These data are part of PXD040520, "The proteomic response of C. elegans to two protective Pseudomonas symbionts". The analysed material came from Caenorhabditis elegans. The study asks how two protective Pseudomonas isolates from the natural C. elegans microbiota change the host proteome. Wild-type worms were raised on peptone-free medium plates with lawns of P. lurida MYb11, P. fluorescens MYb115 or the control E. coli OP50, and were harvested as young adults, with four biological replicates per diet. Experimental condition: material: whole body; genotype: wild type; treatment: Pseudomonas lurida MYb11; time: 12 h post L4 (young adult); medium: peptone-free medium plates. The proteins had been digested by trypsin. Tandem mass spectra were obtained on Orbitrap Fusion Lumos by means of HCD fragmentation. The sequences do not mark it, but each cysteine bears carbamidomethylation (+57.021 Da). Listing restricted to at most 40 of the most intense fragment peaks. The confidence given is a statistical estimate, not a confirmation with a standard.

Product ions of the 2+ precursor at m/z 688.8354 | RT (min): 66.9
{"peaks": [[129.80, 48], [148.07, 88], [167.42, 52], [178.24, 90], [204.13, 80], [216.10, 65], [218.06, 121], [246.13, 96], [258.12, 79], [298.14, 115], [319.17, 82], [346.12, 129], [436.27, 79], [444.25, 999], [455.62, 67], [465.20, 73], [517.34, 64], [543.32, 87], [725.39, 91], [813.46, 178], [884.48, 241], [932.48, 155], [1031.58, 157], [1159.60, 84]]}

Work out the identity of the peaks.
* 444.25 = y(4)
* 543.32 = y(5) +V
* 884.48 = y(9)
* 218.06 = b(2) +GC
* 346.12 = b(3) +Q
* 725.39 = y(7)-17
* 298.14 = internal PAE

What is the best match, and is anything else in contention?
GCQFAAQAVPAEK (prob. 0.99)

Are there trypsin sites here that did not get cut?
None.

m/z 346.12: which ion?
That peak, m/z 346.12, is b(3): the first 3 residues (GCQ), charge 1+.

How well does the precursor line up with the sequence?
The theoretical m/z is 688.8350, which gives an error of +0.6 ppm.